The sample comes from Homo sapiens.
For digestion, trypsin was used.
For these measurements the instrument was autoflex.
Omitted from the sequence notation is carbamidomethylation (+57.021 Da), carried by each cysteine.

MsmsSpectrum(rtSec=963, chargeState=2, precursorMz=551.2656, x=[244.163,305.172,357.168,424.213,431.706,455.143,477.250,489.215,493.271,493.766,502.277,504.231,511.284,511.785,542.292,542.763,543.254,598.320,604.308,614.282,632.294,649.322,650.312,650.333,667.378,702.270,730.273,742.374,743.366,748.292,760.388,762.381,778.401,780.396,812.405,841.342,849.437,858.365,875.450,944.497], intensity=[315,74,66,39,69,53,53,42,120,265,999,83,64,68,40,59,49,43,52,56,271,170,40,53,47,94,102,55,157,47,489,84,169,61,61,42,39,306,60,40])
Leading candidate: RMS[Phospho]FQKPK
Confidence: firm, 99%
Modified residues: phosphorylation on S3 | Intensity explained: 56% | From protein: Oxidation resistance protein 1 (OXR1, Q8N573) | Position in protein: 89-96 | Taxon: Homo sapiens | Order not fixed by the main ion series: R1-S3, F4-Q5, P7-K8
Peak identities:
y2	244.16
b3-H3PO4	357.17
b3	455.14
parent-H3PO4++	502.28
b4-H3PO4	504.23
parent-NH3++	542.76
b5-H3PO4	632.29
b5	730.27
b6-H3PO4	760.39
b6-NH3	841.34
b6	858.37